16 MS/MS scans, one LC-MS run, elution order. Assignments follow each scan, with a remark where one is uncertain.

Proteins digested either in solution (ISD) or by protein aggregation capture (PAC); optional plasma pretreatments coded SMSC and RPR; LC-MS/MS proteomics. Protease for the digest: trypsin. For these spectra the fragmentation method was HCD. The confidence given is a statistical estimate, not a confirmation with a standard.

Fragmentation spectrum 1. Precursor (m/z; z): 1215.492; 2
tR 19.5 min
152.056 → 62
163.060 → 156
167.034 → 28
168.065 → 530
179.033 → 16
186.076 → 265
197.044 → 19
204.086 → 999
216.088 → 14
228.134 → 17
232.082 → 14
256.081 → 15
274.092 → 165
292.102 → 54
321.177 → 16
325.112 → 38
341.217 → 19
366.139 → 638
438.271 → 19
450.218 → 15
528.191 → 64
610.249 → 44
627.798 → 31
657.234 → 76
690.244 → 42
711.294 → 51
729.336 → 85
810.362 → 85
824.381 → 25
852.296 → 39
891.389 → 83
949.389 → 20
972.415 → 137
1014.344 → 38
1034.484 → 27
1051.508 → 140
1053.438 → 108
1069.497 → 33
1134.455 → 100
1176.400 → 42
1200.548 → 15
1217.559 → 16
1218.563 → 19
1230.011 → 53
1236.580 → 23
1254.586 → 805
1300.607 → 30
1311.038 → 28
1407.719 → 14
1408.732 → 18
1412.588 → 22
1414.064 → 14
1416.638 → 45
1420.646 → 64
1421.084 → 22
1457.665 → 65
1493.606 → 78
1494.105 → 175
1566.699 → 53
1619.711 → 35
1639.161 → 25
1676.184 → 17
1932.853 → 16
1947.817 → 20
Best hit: LNITC(cam)ESSK plus an N-glycan near 1378 Da; its composition is open
Certainty: high
Could also be: none
Labelled peaks:
ion	m/z
y3 +SSK	321.177
y4 +E	450.218
y5 +C(cam)	610.249
y6 +T	711.294
y7 +I	824.381
b2 +LN	228.134
b3 +I	341.217
HexNAc-2H2O	168.065
HexNAc-H2O	186.076
HexNAc	204.086
HexHexNAc	366.139
Hex2HexNAc	528.191
Y1++	627.798
Y2++	729.336
Y3++	810.362
Y4++	891.389
Y5++	972.415
Y0	1051.508
Y1	1254.586
Y2	1457.665
Y3	1619.711

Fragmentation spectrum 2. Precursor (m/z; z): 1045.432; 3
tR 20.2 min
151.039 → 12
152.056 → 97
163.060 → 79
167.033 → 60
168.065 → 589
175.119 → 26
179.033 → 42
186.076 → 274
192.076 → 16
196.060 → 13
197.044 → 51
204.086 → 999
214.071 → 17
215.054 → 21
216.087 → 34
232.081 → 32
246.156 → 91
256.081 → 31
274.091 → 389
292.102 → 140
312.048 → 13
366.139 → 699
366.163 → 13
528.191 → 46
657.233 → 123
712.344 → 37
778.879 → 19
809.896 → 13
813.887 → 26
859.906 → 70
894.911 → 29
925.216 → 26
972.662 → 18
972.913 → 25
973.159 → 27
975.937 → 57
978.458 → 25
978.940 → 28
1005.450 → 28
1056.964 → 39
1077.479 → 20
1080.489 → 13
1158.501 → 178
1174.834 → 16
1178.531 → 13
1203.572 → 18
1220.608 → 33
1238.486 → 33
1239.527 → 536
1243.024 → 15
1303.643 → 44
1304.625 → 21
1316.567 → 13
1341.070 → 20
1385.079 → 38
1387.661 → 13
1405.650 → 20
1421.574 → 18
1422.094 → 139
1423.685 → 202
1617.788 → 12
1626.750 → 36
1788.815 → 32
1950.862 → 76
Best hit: KN(HexNAc4Hex5NeuAc1)C(cam)SLSIGDAR
Certainty: high
Could also be: none
PTMs: an N-glycan of composition HexNAc4Hex5NeuAc1 on N2 and carbamidomethylation on C3 | Elemental formula: C121H204N22O71S | Matched intensity: 67%
Labelled peaks:
ion	m/z
y1 +R	175.119
y2 +A	246.156
y9	978.458
HexNAc-2H2O	168.065
HexNAc-H2O	186.076
HexNAc	204.086
NeuAc-H2O	274.091
NeuAc	292.102
HexHexNAc	366.139
Hex2HexNAc	528.191
HexHexNAcNeuAc	657.233
Y1++	712.344
Y2++	813.887
Y3++	894.911
Y4++	975.937
Y5++	1056.964
Y0	1220.608
Y1	1423.685
Y2	1626.750
Y3	1788.815
Y4	1950.862

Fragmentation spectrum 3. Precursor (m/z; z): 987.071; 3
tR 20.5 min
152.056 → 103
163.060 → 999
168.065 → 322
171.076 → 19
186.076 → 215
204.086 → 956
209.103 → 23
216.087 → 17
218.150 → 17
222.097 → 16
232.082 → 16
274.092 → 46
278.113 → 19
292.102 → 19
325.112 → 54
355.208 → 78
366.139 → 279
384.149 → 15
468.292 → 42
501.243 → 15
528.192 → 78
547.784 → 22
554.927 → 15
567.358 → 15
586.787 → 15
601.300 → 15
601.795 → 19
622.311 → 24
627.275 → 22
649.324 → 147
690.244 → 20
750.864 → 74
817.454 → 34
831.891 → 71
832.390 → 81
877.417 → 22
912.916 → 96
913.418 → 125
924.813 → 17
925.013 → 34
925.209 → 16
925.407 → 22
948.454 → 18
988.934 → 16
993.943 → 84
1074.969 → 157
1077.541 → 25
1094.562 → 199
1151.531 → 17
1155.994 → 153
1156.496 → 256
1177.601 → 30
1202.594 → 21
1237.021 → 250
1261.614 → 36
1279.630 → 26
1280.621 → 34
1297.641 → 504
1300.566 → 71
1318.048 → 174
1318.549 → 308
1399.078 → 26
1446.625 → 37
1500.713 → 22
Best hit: NYSYVIHAK carrying about 1865 Da of N-glycan of unsettled composition
Certainty: high
Could also be: none
Labelled peaks:
ion	m/z
y2 +AK	218.150
y3 +H	355.208
y4 +I	468.292
y5 +V	567.358
y7 +SY	817.454
b2 +NY	278.113
b5 +SYV	627.275
b7 +IH	877.417
b8 +A	948.454
HexNAc-2H2O	168.065
HexNAc-H2O	186.076
HexNAc	204.086
HexHexNAc	366.139
Hex2HexNAc	528.192
Y0++	547.784
Y3+++	554.927
Y1++	649.324
Y2++	750.864
Y3++	831.891
Y4++	912.916
Y5++	993.943
Y0	1094.562
Y1	1297.641
Y2	1500.713
internal HA	209.103
Y3++ iso1	832.390
Y4++ iso1	913.418

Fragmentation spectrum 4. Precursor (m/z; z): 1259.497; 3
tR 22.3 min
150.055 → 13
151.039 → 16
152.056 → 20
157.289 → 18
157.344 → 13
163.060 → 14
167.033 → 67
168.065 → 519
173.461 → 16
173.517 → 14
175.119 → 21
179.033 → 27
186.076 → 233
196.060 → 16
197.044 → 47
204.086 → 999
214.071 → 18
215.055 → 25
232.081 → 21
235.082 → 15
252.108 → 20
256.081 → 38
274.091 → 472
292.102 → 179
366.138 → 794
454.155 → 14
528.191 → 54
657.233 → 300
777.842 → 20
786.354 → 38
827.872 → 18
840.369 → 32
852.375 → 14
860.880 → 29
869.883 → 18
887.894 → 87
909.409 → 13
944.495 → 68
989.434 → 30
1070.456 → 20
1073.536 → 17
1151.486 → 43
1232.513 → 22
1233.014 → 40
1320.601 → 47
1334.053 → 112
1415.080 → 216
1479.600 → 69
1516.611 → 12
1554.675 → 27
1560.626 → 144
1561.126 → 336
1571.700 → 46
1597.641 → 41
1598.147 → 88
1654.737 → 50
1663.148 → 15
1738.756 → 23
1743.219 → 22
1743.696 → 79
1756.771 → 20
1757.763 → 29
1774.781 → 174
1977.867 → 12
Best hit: N(HexNAc4Hex5NeuAc2)HSC(cam)EPC(cam)QTLAVR
Certainty: high
Could also be: none
PTMs: an N-glycan of composition HexNAc4Hex5NeuAc2 on N1, carbamidomethylation on C4 and carbamidomethylation on C7 | Elemental formula: C146H238N28O83S2 | Matched intensity: 70%
Labelled peaks:
ion	m/z
y1 +R	175.119
y8	944.495
y9 +E	1073.536
y11 +SC(cam)	1320.601
b2 +NH	252.108
b2-NH3	235.082
HexNAc-2H2O	168.065
HexNAc-H2O	186.076
HexNAc	204.086
NeuAc-H2O	274.091
NeuAc	292.102
HexHexNAc	366.138
Hex2HexNAc	528.191
HexHexNAcNeuAc	657.233
Y0++	786.354
Y1++	887.894
Y2++	989.434
Y3++	1070.456
Y4++	1151.486
Y5++	1232.513
Y0	1571.700
Y1	1774.781
Y2	1977.867
Y5++ iso1	1233.014

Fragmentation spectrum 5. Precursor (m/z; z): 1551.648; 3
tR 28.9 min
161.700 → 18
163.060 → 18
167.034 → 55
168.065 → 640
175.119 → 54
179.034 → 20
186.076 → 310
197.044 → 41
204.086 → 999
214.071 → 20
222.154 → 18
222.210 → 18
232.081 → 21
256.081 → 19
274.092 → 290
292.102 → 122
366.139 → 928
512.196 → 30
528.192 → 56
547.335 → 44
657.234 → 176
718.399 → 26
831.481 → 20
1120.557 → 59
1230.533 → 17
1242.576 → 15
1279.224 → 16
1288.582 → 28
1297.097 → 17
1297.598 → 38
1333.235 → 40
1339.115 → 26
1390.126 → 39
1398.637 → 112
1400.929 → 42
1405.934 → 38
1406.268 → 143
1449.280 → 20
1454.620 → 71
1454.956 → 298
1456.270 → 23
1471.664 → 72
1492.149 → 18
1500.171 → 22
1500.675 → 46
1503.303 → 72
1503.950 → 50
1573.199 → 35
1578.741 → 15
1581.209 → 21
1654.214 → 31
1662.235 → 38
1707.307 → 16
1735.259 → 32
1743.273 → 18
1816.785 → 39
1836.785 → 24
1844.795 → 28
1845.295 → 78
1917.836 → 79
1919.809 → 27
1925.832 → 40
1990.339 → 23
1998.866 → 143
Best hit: QLSC(cam)VANQN(HexNAc4Hex5Fuc1NeuAc1)GSQADC(cam)ELGNPFKR
Certainty: high
Could also be: none
PTMs: carbamidomethylation on C4, an N-glycan of composition HexNAc4Hex5Fuc1NeuAc1 on N9 and carbamidomethylation on C15 | Elemental formula: C184H298N40O95S2 | Matched intensity: 71%
Labelled peaks:
ion	m/z
y1 +R	175.119
y4 +PFK	547.335
y6 +GN	718.399
y7 +L	831.481
y9 +C(cam)E	1120.557
y14	1578.741
y17-NH3	1917.836
HexNAc-2H2O	168.065
HexNAc-H2O	186.076
HexNAc	204.086
NeuAc-H2O	274.092
NeuAc	292.102
HexHexNAc	366.139
HexHexNAcFuc	512.196
Hex2HexNAc	528.192
HexHexNAcNeuAc	657.234
Y0++	1297.097
Y1++	1398.637
Y1+Fuc++	1471.664
Y2++	1500.171
Y2+Fuc++	1573.199
Y3++	1581.209
Y4++	1662.235
Y0++ iso1	1297.598
Y2++ iso1	1500.675

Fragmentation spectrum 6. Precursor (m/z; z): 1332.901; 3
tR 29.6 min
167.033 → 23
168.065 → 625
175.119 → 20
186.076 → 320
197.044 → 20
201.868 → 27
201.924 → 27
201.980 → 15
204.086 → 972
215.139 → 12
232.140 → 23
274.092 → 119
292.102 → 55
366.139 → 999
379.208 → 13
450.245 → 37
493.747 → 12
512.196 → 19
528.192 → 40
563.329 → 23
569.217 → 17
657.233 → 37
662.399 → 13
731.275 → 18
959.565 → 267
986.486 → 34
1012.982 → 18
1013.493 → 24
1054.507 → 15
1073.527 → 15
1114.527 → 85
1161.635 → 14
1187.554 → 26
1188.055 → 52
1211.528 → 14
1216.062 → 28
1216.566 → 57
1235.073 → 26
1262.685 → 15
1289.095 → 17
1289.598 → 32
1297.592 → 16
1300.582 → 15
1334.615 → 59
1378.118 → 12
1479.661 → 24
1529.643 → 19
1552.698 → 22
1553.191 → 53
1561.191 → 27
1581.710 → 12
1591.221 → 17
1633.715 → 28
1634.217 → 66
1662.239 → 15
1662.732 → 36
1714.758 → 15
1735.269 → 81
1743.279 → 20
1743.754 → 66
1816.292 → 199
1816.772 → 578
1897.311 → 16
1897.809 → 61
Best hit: SSC(cam)GKENTSDPSLVIAFGR carrying about 1972 Da of N-glycan of unsettled composition
Certainty: high
Could also be: none
Labelled peaks:
ion	m/z
y1 +R	175.119
y2 +G	232.140
y3 +F	379.208
y4 +A	450.245
y5 +I	563.329
y6 +V	662.399
y9 +PSL	959.565
y11 +SD	1161.635
HexNAc-2H2O	168.065
HexNAc-H2O	186.076
HexNAc	204.086
HexHexNAc	366.139
HexHexNAcFuc	512.196
Hex2HexNAc	528.192
Y0++	1012.982
Y1++	1114.527
Y1+Fuc++	1187.554
Y2++	1216.062
Y2+Fuc++	1289.095
Y4++	1378.118
Y0++ iso1	1013.493
Y1+Fuc++ iso1	1188.055
Y2++ iso1	1216.566
Y2+Fuc++ iso1	1289.598

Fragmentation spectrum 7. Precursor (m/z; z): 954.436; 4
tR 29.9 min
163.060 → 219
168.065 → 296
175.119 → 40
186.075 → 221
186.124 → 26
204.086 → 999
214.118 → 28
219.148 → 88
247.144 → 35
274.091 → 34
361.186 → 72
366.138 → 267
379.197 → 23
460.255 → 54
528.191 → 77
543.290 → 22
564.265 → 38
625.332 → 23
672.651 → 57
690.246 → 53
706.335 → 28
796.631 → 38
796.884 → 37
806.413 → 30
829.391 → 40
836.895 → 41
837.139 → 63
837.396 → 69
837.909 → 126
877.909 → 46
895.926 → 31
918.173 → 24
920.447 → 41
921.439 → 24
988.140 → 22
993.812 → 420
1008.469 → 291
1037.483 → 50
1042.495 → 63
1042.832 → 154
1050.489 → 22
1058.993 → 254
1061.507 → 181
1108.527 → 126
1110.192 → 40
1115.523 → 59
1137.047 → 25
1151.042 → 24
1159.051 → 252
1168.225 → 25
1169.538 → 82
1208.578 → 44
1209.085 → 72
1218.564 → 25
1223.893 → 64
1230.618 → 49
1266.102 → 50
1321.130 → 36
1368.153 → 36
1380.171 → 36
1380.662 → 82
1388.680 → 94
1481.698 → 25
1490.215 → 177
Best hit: FVNVTVTPEDQC(cam)RPNNVC(cam)TGVLTR plus an N-glycan of composition HexNAc2Hex3Fuc1 (+1038.375 Da), site not determined
Certainty: high
Could also be: none
Labelled peaks:
ion	m/z
y1 +R	175.119
y7	806.413
y14++	837.909
y17++ +PED	1008.469
y17+++	672.651
y18++ +T	1058.993
y18+++	706.335
y19++ +V	1108.527
y20++ +T	1159.051
y21++ +V	1208.578
b2 +FV	247.144
b3 +N	361.186
b4 +V	460.255
y3-H2O++	186.124
y14-NH3++	829.391
y18-NH3++	1050.489
b5-H2O	543.290
a2	219.148
HexNAc-2H2O	168.065
HexNAc-H2O	186.075
HexNAc	204.086
HexHexNAc	366.138
Hex2HexNAc	528.191
Y3++++	836.895
Y1+++	993.812
Y1+Fuc+++	1042.495
Y2+++	1061.507
Y2+Fuc+++	1110.192
Y3+++	1115.523
Y4+++	1169.538
Y0++	1388.680
Y1++	1490.215
internal VN	214.118
Y3++++ iso1	837.139
Y3++++ iso2	837.396
Y1+Fuc+++ iso1	1042.832
y21++ iso1	1209.085

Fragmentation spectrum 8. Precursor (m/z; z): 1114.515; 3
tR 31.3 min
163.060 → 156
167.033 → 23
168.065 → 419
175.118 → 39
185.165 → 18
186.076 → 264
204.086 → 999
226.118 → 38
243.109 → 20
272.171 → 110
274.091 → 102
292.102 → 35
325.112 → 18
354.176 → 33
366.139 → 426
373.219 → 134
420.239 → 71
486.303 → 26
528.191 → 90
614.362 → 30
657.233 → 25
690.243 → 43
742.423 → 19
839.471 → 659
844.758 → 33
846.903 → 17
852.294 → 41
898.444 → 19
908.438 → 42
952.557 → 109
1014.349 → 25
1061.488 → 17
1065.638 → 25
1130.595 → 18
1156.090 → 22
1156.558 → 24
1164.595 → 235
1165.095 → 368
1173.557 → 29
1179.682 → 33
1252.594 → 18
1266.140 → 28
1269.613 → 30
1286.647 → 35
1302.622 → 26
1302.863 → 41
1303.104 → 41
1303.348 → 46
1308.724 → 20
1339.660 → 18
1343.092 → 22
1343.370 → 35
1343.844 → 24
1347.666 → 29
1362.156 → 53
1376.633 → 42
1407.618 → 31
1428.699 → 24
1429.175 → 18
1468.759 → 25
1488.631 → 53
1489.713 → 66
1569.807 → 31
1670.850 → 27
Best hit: VINQTTC(cam)ENLLPQQITPR carrying about 1216 Da of N-glycan of unsettled composition
Certainty: high
Could also be: none
Labelled peaks:
ion	m/z
y1 +R	175.118
y2 +P	272.171
y3 +T	373.219
y4 +I	486.303
y5 +Q	614.362
y6 +Q	742.423
y7 +P	839.471
y7++	420.239
y8 +L	952.557
y9 +L	1065.638
y10 +N	1179.682
y11 +E	1308.724
y12 +C(cam)	1468.759
y13 +T	1569.807
y14 +T	1670.850
b10	1173.557
b11 +L	1286.647
b11-NH3	1269.613
a2	185.165
HexNAc-2H2O	168.065
HexNAc-H2O	186.076
HexNAc	204.086
HexHexNAc	366.139
Hex2HexNAc	528.191
Y3+++	898.444
Y1++	1164.595
Y2++	1266.140
internal PQ	226.118
internal NQ	243.109
internal PQQ	354.176
Y1++ iso1	1165.095

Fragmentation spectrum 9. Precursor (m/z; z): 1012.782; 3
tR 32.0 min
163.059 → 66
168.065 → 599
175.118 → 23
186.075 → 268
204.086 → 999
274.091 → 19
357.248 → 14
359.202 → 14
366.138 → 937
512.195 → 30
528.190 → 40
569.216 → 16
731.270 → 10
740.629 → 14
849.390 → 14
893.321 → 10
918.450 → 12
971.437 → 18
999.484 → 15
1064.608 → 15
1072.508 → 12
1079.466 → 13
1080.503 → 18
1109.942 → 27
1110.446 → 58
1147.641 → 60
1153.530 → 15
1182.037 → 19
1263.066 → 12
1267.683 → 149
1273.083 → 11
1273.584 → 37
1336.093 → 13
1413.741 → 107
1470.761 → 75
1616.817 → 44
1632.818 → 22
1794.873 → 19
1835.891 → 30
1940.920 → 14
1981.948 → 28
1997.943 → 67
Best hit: unassigned

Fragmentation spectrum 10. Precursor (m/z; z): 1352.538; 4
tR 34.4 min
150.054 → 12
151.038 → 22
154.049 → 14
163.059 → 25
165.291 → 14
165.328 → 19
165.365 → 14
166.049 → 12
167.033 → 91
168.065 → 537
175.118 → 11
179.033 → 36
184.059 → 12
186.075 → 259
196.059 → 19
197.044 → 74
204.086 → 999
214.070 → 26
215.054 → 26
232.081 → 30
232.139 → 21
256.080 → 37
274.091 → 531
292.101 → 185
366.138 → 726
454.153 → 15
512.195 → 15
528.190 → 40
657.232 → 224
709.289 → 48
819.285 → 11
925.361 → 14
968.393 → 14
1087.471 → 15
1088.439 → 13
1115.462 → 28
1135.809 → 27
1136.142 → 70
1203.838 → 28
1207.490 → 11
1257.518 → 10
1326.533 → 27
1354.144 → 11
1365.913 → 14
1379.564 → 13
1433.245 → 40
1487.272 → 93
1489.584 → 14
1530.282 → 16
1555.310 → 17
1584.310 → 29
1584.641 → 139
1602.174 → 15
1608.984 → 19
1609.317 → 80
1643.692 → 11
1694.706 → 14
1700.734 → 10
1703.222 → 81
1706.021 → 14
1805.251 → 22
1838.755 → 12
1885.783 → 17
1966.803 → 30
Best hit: GGNSNGALC(cam)HFPFLYNNHNYTDC(cam)TSEGR with an N-glycan of about 2205 Da, composition not settled
Certainty: high
Could also be: none
Labelled peaks:
ion	m/z
y1 +R	175.118
y2 +G	232.139
y6	709.289
y8 +TD	925.361
b10	968.393
b11 +F	1115.462
y20-H2O++	1257.518
a11	1087.471
HexNAc-2H2O	168.065
HexNAc-H2O	186.075
HexNAc	204.086
NeuAc-H2O	274.091
NeuAc	292.101
HexHexNAc	366.138
Hex2HexNAc	528.190
HexHexNAcNeuAc	657.232
Y1+++	1135.809
Y1++	1703.222
Y3++	1885.783
Y4++	1966.803
Y1+++ iso1	1136.142

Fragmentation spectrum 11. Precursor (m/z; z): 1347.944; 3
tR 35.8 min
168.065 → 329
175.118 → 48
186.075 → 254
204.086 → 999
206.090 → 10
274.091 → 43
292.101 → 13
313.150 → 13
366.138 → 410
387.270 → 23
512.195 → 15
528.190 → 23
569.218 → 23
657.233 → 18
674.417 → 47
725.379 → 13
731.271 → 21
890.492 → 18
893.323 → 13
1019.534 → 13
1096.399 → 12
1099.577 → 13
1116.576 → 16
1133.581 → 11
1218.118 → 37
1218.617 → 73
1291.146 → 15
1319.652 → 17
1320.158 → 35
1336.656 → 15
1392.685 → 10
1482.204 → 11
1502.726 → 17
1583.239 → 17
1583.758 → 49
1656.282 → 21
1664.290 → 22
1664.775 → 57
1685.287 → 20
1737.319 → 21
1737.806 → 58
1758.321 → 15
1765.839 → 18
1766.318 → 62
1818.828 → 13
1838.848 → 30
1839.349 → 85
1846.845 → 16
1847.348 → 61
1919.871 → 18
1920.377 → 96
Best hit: LDAPTNLQFVNETDSTVLVR carrying about 1810 Da of N-glycan of unsettled composition
Certainty: high
Could also be: none
Labelled peaks:
ion	m/z
y1 +R	175.118
y3 +LV	387.270
y6 +STV	674.417
y8 +TD	890.492
y9 +E	1019.534
y10 +N	1133.581
b7	725.379
b10 +QFV	1099.577
HexNAc-2H2O	168.065
HexNAc-H2O	186.075
HexNAc	204.086
HexHexNAc	366.138
HexHexNAcFuc	512.195
Hex2HexNAc	528.190
Y0++	1116.576
Y1++	1218.118
Y1+Fuc++	1291.146
Y2++	1319.652
Y2+Fuc++	1392.685
internal PTN	313.150
Y1++ iso1	1218.617
Y2++ iso1	1320.158

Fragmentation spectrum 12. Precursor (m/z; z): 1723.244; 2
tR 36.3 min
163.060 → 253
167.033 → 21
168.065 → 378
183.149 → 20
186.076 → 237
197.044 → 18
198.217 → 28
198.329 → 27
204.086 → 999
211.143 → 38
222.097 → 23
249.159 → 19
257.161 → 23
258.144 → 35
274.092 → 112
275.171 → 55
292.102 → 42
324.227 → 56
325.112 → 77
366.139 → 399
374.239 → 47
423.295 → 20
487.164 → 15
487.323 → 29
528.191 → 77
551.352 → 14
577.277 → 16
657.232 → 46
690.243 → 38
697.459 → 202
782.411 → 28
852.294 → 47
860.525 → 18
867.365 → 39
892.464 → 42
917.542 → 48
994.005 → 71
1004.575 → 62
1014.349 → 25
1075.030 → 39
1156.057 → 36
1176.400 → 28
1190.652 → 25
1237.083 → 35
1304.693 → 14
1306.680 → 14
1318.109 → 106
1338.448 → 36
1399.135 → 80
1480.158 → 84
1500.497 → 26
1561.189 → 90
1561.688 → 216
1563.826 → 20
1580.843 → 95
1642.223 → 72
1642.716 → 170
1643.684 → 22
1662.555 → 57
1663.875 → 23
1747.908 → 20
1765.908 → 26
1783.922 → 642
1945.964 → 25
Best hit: IYNWSGYPLLVQK plus an N-glycan near 1865 Da; its composition is open
Certainty: high
Could also be: none
Labelled peaks:
ion	m/z
y2 +QK	275.171
y3 +V	374.239
y4 +L	487.323
y6 +PL	697.459
y7 +Y	860.525
y8 +G	917.542
y9 +S	1004.575
y10 +W	1190.652
y11 +N	1304.693
b4	577.277
b11	1306.680
y2-H2O	257.161
y2-NH3	258.144
b7-NH3	867.365
a2	249.159
HexNAc-2H2O	168.065
HexNAc-H2O	186.076
HexNAc	204.086
HexHexNAc	366.139
Hex2HexNAc	528.191
Y1++	892.464
Y2++	994.005
Y3++	1075.030
Y4++	1156.057
Y5++	1237.083
Y0	1580.843
Y1	1783.922
internal PL-CO	183.149
internal PL	211.143
internal PLL	324.227
internal PLLV	423.295
internal PLLVQ	551.352

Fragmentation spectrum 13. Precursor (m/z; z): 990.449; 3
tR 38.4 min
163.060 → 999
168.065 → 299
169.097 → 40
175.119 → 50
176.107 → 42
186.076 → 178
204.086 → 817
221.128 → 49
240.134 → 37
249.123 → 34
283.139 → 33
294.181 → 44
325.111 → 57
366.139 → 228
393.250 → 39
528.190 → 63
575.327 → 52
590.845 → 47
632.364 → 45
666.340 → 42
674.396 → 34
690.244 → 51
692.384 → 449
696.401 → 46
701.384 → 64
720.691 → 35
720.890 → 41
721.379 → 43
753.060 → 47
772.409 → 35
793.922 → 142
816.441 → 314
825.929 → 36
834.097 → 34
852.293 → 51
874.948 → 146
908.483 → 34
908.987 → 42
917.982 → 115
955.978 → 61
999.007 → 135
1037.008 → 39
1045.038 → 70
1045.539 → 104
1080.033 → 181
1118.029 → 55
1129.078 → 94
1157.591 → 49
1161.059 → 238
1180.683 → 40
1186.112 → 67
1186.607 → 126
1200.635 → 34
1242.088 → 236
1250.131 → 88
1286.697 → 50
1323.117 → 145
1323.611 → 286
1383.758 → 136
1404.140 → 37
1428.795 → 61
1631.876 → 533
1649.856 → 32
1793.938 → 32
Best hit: FTPPVVN(HexNAc2Hex7)VTWLR
Certainty: high
Could also be: none
PTMs: an N-glycan of composition HexNAc2Hex7 on N7 | Elemental formula: C127H201N19O61 | Matched intensity: 46%
Labelled peaks:
ion	m/z
y1 +R	175.119
y4 +TWL	575.327
y5 +V	674.396
y10	1180.683
y10++	590.845
b2 +FT	249.123
y11-H2O++	632.364
a2	221.128
HexNAc-2H2O	168.065
HexNAc-H2O	186.076
HexNAc	204.086
HexHexNAc	366.139
Hex2HexNAc	528.190
Y3+++	666.340
Y1++	816.441
Y2++	917.982
Y3++	999.007
Y4++	1080.033
Y5++	1161.059
Y0	1428.795
Y1	1631.876
internal PPV	294.181
internal PPVV	393.250

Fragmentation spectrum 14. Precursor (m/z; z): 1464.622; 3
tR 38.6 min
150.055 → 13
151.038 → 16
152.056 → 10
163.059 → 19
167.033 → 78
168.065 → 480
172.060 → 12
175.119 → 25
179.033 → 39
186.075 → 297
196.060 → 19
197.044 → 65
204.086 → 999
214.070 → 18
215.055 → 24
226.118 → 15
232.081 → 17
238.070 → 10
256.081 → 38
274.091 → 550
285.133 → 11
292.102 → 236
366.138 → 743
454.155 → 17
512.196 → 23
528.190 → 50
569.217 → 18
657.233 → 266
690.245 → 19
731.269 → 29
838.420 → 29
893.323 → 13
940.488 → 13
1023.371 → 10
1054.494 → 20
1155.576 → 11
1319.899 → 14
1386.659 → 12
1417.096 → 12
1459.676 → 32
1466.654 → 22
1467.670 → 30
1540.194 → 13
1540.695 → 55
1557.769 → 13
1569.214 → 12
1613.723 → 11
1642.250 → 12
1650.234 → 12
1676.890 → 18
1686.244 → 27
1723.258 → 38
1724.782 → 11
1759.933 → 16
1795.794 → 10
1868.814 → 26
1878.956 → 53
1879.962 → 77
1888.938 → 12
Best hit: unidentified

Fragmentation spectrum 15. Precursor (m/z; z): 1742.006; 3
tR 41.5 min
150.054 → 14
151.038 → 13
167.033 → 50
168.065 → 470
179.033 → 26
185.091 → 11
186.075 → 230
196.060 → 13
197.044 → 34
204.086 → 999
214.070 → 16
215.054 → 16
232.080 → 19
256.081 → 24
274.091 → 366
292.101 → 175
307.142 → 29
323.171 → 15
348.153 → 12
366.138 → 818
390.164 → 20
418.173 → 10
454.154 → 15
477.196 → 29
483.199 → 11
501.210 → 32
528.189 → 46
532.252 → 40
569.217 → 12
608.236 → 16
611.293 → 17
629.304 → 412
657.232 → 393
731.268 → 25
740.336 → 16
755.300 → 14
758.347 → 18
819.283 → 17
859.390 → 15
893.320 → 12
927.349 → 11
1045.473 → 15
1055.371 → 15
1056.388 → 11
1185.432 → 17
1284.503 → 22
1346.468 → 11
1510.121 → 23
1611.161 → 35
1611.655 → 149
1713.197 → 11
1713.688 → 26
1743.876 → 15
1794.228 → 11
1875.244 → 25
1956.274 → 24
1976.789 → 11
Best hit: none found

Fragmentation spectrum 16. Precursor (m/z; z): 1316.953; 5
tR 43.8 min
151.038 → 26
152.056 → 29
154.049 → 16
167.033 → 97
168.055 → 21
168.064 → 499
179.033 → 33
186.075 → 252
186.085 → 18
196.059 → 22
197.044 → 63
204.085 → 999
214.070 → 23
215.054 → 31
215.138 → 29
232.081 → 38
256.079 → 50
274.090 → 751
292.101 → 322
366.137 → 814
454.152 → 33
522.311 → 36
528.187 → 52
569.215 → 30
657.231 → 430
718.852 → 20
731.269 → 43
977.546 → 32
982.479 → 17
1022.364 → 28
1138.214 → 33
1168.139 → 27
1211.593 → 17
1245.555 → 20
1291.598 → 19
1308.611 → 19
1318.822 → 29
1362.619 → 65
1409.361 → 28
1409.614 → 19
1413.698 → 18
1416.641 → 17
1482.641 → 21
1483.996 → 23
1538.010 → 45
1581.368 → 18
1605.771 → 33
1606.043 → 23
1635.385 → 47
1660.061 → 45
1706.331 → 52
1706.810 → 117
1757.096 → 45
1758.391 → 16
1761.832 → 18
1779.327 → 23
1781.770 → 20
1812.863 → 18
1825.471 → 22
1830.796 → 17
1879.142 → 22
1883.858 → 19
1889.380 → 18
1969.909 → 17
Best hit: IN(HexNAc6Hex7Fuc1NeuAc3)GTQIC(cam)PNDLVAFHDFSSDLENVPHLR
Certainty: high
Could also be: none
PTMs: an N-glycan of composition HexNAc6Hex7Fuc1NeuAc3 on N2 and carbamidomethylation on C7 | Elemental formula: C269H423N49O138S | Matched intensity: 74%
Labelled peaks:
ion	m/z
y4	522.311
y8	977.546
y12	1413.698
y15 +FHD	1812.863
y21++	1211.593
y22++ +C(cam)	1291.598
b12-NH3	1308.611
HexNAc-2H2O	168.064
HexNAc-H2O	186.075
HexNAc	204.085
NeuAc-H2O	274.090
NeuAc	292.101
HexHexNAc	366.137
Hex2HexNAc	528.187
HexHexNAcNeuAc	657.231
Y1+Fuc++	1779.327
Y4++	1969.909